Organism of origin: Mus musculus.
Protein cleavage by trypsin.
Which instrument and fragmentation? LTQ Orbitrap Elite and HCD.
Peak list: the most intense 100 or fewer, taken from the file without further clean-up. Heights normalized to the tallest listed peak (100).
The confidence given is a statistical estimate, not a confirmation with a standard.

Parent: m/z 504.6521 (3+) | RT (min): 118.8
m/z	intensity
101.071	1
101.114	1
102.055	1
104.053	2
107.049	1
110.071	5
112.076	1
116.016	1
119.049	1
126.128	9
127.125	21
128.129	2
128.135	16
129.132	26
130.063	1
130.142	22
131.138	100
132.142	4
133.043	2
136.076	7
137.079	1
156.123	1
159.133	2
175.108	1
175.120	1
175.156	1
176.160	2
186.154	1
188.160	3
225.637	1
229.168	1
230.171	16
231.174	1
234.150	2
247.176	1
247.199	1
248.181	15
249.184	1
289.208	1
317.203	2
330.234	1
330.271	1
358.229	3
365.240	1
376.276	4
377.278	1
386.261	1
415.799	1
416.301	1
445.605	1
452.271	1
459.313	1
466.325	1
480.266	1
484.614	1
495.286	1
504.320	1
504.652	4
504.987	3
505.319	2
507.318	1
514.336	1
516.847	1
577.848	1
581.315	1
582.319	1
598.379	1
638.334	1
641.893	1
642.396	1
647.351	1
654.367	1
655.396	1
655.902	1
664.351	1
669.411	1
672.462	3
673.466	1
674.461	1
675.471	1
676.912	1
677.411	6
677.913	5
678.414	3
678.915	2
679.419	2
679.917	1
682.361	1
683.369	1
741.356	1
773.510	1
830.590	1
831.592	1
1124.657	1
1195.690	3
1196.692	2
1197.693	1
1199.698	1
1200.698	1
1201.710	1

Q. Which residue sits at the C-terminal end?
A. Lysine, i.e. K.

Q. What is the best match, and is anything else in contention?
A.
1) [TMT6plex]-SYTTPK[TMT6plex]K[TMT6plex] | 95%

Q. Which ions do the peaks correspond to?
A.
126.128 → reporter
127.125 → reporter
128.129 → reporter
128.135 → reporter
129.132 → reporter
130.142 → reporter
131.138 → reporter
132.142 → reporter isotope
136.076 → Imm-Y
137.079 → Imm-Y isotope
230.171 → tag ion
231.174 → tag ion isotope
289.208 → a1
317.203 → b1
376.276 → y1
377.278 → y1 isotope
415.799 → y3++
416.301 → y3++ isotope
452.271 → a2
466.325 → y4++
480.266 → b2
504.652 → p+++
504.987 → p+++ isotope
505.319 → p+++ 2nd isotope
516.847 → y5++
581.315 → b3
582.319 → b3 isotope
598.379 → y6++
654.367 → a4
664.351 → b4-H2O
682.361 → b4
683.369 → b4 isotope
830.590 → y3
831.592 → y3 isotope